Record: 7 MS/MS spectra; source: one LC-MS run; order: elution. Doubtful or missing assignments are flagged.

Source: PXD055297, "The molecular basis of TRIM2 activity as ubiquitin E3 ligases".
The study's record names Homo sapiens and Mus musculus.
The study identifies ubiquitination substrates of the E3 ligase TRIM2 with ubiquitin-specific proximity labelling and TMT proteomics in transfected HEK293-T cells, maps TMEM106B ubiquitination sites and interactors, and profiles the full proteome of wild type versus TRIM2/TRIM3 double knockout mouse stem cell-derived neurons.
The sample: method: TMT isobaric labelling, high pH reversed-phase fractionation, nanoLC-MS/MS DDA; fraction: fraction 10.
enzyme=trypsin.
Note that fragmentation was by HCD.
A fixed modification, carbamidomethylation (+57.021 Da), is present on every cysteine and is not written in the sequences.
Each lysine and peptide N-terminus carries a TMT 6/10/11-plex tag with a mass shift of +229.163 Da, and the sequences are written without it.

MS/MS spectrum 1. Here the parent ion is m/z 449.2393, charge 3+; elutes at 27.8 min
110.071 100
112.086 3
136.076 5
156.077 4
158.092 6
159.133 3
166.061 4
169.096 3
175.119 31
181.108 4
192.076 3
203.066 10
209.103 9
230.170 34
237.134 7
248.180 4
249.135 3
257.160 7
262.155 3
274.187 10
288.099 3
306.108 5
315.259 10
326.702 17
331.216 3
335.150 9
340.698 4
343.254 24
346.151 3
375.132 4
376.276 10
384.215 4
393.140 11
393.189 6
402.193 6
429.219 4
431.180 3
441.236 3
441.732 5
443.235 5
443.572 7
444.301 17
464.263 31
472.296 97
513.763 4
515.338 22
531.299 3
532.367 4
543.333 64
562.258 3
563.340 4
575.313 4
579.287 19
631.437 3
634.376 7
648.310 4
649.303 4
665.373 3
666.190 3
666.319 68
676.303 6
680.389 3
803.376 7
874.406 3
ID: LEAHSDW[Trp->Kynurenin]VR [0.90]
Observed mass: 1344.696 Da
Order not shown by the fragments: none
Marked peaks: 175.12 -> y_1 +R; 274.19 -> y_2 +V; 464.26 -> y_3 +W[Trp->Kynurenin]; 579.29 -> y_4 +D; 666.32 -> y_5 +S; 803.38 -> y_6 +H; 402.19 -> y_6(2+); 343.25 -> b_1 +L; 472.30 -> b_2 +E; 543.33 -> b_3 +A; 680.39 -> b_4 +H; 340.70 -> b_4(2+); 384.22 -> b_5(2+) +S; 441.73 -> b_6(2+) +D; 158.09 -> y_1-NH3; 257.16 -> y_2-NH3; 562.26 -> y_4-NH3; 648.31 -> y_5-H2O; 393.19 -> y_6-H2O(2+); 315.26 -> a_1; 444.30 -> a_2; 515.34 -> a_3; 443.24 -> precursor-H2O(3+); 181.11 -> internal AH-CO; 203.07 -> internal SD; 209.10 -> internal AH; 306.11 -> internal DW[Trp->Kynurenin]; 375.13 -> internal SDW[Trp->Kynurenin]-H2O; 393.14 -> internal SDW[Trp->Kynurenin]; 110.07 -> imm. H; 112.09 -> imm. R-NH3; 230.17 -> tag ion; 443.57 -> precursor-H2O(3+) M+1

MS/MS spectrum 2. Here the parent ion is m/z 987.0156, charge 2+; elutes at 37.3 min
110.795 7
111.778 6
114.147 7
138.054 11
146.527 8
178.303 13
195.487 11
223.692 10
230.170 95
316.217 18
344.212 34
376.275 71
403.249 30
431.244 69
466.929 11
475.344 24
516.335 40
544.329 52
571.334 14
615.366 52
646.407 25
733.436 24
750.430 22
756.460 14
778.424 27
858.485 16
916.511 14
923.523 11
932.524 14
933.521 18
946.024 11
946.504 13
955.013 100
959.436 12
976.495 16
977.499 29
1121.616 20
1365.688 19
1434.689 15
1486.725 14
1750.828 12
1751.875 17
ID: NSIAYM[Oxidation]DQASGNVK selected as M+1 [0.99]
Observed mass: 1972.017 Da (M+1 peak)
Order not shown by the fragments: M6-D7, Q8-A9, G11-N12
Marked peaks: 376.28 -> y_1 +K; 475.34 -> y_2 +V; 646.41 -> y_4 +GN; 733.44 -> y_5 +S; 932.52 -> y_7 +QA; 344.21 -> b_1 +N; 431.24 -> b_2 +S; 544.33 -> b_3 +I; 615.37 -> b_4 +A; 778.42 -> b_5 +Y; 976.50 -> b_7-CH4SO; 316.22 -> a_1; 403.25 -> a_2; 516.34 -> a_3; 750.43 -> a_5; 977.50 -> precursor-H2O(2+); 230.17 -> tag ion; 933.52 -> y_7 M+1

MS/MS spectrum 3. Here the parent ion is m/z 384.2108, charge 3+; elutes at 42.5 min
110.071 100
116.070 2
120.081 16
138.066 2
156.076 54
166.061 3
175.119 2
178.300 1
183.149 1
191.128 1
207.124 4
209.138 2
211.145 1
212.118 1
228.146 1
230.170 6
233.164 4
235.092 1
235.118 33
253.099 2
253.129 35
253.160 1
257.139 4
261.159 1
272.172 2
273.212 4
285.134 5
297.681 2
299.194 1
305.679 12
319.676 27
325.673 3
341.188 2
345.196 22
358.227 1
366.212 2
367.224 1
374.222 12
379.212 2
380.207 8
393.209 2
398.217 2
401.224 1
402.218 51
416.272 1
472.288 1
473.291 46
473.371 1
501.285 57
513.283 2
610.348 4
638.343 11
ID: DGVHFLPH [0.99]
Observed mass: 1149.611 Da
Order not shown by the fragments: none
Marked peaks: 156.08 -> y_1 +H; 253.13 -> y_2 +P; 366.21 -> y_3 +L; 513.28 -> y_4 +F; 325.67 -> y_5(2+) +H; 345.20 -> b_1 +D; 402.22 -> b_2 +G; 501.29 -> b_3 +V; 638.34 -> b_4 +H; 319.68 -> b_4(2+); 393.21 -> b_5(2+) +F; 138.07 -> y_1-H2O; 235.12 -> y_2-H2O; 374.22 -> a_2; 473.29 -> a_3; 610.35 -> a_4; 183.15 -> internal LP-CO; 211.15 -> internal LP; 233.16 -> internal FL-CO; 257.14 -> internal HF-CO; 261.16 -> internal FL; 285.13 -> internal HF; 398.22 -> internal HFL; 110.07 -> imm. H; 120.08 -> imm. F; 230.17 -> tag ion

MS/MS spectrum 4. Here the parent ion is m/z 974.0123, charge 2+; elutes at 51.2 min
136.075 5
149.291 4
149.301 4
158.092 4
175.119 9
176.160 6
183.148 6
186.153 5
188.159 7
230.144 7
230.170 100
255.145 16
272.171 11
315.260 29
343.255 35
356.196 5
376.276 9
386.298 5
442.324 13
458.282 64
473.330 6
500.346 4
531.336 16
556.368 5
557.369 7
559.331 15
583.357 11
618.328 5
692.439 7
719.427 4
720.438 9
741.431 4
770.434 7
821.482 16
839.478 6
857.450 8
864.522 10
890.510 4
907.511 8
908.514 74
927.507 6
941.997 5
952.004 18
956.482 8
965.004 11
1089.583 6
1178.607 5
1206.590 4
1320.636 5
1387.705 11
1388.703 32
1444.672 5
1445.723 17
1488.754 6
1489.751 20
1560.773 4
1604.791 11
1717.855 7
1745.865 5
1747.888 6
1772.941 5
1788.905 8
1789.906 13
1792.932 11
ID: LDTPNSYGQGTPITPR selected as M+1 [0.85]; alternatively LDTPNSYGQGTPLTPR selected as M+1 [0.10]
Leucine and isoleucine cannot be told apart here.
Observed mass: 1946.010 Da (M+1 peak)
Order not shown by the fragments: P4-N5, Y7-Q9, G10-T11, P12-T14
Marked peaks under the best match: 175.12 -> y_1 +R; 272.17 -> y_2 +P; 583.36 -> y_5 +PIT; 741.43 -> y_7 +GT; 1089.58 -> y_10 +YGQ; 1387.71 -> y_13 +PNS; 1488.75 -> y_14 +T; 343.26 -> b_1 +L; 458.28 -> b_2 +D; 559.33 -> b_3 +T; 770.43 -> b_5 +PN; 857.45 -> b_6 +S; 158.09 -> y_1-NH3; 255.15 -> y_2-NH3; 356.20 -> y_3-NH3; 315.26 -> a_1; 531.34 -> a_3; 965.00 -> precursor-NH3(2+); 136.08 -> imm. Y; 230.17 -> tag ion; 1388.70 -> y_13 M+1; 1489.75 -> y_14 M+1

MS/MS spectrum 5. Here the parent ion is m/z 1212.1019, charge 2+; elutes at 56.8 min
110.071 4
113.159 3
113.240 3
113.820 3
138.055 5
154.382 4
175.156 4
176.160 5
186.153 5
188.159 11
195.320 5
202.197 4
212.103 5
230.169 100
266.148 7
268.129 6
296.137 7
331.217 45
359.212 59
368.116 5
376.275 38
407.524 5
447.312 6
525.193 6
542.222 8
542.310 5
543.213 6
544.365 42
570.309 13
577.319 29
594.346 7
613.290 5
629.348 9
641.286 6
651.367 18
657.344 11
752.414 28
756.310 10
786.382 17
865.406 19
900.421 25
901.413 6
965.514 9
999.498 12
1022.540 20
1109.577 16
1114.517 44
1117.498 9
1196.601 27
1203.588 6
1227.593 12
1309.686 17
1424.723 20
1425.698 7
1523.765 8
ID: EPNSENVDISSGGGVTGW[Dioxidation]K [0.90]
Observed mass: 2422.189 Da
Order not shown by the fragments: P2-N3, G13-V15
Marked peaks: 376.28 -> y_1 +K; 594.35 -> y_2 +W[Dioxidation]; 651.37 -> y_3 +G; 752.41 -> y_4 +T; 965.51 -> y_7 +GGV; 1022.54 -> y_8 +G; 1109.58 -> y_9 +S; 1196.60 -> y_10 +S; 1309.69 -> y_11 +I; 1424.72 -> y_12 +D; 1523.77 -> y_13 +V; 359.21 -> b_1 +E; 570.31 -> b_3 +PN; 657.34 -> b_4 +S; 786.38 -> b_5 +E; 900.42 -> b_6 +N; 999.50 -> b_7 +V; 1114.52 -> b_8 +D; 1227.59 -> b_9 +I; 577.32 -> y_2-NH3; 331.22 -> a_1; 542.31 -> a_3; 629.35 -> a_4; 1203.59 -> precursor-NH3(2+); 212.10 -> internal PN; 542.22 -> internal PNSEN; 641.29 -> internal PNSENV; 230.17 -> tag ion

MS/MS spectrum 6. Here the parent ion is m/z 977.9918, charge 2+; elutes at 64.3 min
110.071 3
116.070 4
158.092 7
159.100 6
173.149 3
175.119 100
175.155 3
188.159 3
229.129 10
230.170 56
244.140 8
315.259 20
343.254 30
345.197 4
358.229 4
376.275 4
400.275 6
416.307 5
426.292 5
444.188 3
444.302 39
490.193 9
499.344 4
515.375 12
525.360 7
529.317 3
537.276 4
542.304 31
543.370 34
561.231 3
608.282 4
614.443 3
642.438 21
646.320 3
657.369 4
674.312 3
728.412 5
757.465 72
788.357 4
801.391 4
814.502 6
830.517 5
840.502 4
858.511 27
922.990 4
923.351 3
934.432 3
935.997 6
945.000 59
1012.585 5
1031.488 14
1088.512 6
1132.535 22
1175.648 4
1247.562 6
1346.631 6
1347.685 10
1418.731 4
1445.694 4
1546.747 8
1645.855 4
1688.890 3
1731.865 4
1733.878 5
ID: unknown
Observed mass: 1953.969 Da

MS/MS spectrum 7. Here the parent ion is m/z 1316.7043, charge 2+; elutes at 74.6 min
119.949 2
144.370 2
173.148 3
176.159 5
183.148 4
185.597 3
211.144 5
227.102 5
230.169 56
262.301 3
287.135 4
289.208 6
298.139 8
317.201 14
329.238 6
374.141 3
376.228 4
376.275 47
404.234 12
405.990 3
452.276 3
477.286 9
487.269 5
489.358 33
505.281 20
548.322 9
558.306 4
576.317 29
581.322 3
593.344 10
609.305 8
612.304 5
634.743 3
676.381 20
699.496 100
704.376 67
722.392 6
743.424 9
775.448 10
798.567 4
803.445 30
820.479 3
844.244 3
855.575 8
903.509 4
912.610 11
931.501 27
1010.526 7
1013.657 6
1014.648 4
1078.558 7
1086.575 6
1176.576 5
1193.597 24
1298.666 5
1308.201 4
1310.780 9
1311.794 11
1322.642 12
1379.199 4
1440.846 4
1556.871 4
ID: SSTAQVQFDEPEATGGVPILK [0.90]
Observed mass: 2631.394 Da
Order not shown by the fragments: F8-D9, P11-A13, P18-I19
Marked peaks: 376.28 -> y_1 +K; 489.36 -> y_2 +L; 699.50 -> y_4 +PI; 798.57 -> y_5 +V; 912.61 -> y_7 +GG; 1013.66 -> y_8 +T; 1310.78 -> y_11 +PEA; 317.20 -> b_1 +S; 404.23 -> b_2 +S; 505.28 -> b_3 +T; 576.32 -> b_4 +A; 704.38 -> b_5 +Q; 803.45 -> b_6 +V; 931.50 -> b_7 +Q; 1193.60 -> b_9 +FD; 1322.64 -> b_10 +E; 487.27 -> b_3-H2O; 558.31 -> b_4-H2O; 1176.58 -> b_9-NH3; 289.21 -> a_1; 477.29 -> a_3; 548.32 -> a_4; 676.38 -> a_5; 775.45 -> a_6; 903.51 -> a_7; 1308.20 -> precursor-NH3(2+); 183.15 -> internal PI-CO; 211.14 -> internal PI; 227.10 -> internal EP; 287.14 -> internal ATGG; 298.14 -> internal PEA; 230.17 -> tag ion; 1311.79 -> y_11 M+1